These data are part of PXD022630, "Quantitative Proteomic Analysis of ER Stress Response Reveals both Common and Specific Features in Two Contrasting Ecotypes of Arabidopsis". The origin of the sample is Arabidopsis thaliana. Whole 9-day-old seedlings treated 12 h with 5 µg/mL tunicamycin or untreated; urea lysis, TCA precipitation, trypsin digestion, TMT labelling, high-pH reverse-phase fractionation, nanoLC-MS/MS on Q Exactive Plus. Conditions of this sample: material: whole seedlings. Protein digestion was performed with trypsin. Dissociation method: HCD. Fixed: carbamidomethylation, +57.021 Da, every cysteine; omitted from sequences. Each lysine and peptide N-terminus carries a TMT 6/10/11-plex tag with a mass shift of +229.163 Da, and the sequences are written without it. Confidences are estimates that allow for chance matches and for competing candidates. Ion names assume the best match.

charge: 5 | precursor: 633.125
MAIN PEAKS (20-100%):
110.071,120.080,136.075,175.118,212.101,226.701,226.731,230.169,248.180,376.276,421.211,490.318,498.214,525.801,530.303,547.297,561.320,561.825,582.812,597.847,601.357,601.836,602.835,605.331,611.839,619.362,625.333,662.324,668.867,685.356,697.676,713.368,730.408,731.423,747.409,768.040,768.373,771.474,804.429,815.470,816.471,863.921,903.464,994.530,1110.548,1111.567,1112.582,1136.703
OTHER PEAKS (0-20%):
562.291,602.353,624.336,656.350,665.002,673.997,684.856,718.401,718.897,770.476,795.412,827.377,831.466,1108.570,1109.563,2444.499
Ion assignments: none made
Best candidate: no confident match
Precursor neutral mass: 3160.589 Da